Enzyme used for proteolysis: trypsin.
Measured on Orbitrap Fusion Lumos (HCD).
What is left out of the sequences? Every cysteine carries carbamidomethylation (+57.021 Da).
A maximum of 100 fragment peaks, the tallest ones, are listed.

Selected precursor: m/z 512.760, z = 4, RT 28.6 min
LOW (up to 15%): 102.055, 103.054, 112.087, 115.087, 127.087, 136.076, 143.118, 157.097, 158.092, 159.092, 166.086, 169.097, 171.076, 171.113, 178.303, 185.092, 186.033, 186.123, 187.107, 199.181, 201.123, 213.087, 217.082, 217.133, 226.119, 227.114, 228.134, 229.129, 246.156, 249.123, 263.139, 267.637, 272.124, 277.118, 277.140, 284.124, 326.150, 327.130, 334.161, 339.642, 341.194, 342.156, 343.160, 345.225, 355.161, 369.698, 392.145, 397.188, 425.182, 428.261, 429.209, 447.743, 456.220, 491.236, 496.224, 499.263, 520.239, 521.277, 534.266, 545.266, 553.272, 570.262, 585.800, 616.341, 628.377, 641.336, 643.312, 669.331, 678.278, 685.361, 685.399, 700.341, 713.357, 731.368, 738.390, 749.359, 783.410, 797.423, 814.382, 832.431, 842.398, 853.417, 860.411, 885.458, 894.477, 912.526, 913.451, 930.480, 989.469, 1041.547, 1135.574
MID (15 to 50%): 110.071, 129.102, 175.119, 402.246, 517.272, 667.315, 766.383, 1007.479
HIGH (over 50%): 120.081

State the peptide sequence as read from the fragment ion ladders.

The precursor's neutral mass is 2047.011 Da, given m/z 512.760 and charge 4+.

Stepping through the y ions from the C-terminus, beginning from water plus a proton (19.018):
y1 175.119: +156.101 = R
y2 246.156: +71.037 = A
y3 345.225: +99.069 = V
y4 402.246: +57.021 = G
y5 517.272: +115.026 = D
y6 616.341: +99.069 = V
y7 731.368: +115.027 = D
y8 860.411: +129.043 = E
y9 1007.479: +147.068 = F
y10 1135.574: +128.095 = K
Last y ion to whole peptide (MH+): 912.44 = a gap, not read here

b series, N-terminal end first, starting from the mass of a proton (1.007):
b? 700.341: +699.334 = a gap, not read here
b? 814.382: +114.041 = N
b? 913.451: +99.069 = V
b? 1041.547: +128.096 = K

Together the steps give <699.334>NVKFEDVDGVAR, with each open stretch written as its mass.

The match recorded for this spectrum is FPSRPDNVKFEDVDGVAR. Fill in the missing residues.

The gap of 699.334 is FPSRPD, calculated 699.334.
The whole peptide comes to 2047.012 Da, against 2047.011 measured.

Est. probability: 99%
Annotated peaks:
mz,ion
102.055,imm E
112.087,imm R-NH3
120.081,imm F
129.102,GV-CO internal
143.118,VA-CO internal
157.097,GV internal
158.092,y1-NH3
171.113,VA internal
175.119,y1
185.092,PS internal
213.087,PD internal
217.133,a2
228.134,GVA internal
229.129,y2-NH3
246.156,y2
249.123,FE-CO internal
272.124,VDG internal
277.118,FE internal
327.130,PDN internal
341.194,PSR internal
343.160,DGVA internal
345.225,y3
392.145,FED internal
402.246,y4
456.220,SRPD internal
499.263,y5-H2O
517.272,y5
520.239,KFED internal
521.277,b9 2+
553.272,PSRPD internal
585.800,b10-H2O 2+
616.341,y6
667.315,PSRPDN internal
700.341,b6
713.357,y7-H2O
731.368,y7
766.383,b13 2+
814.382,b7
842.398,y8-H2O
860.411,y8
885.458,a8
913.451,b8
989.469,y9-H2O
1007.479,y9
1041.547,b9
1135.574,y10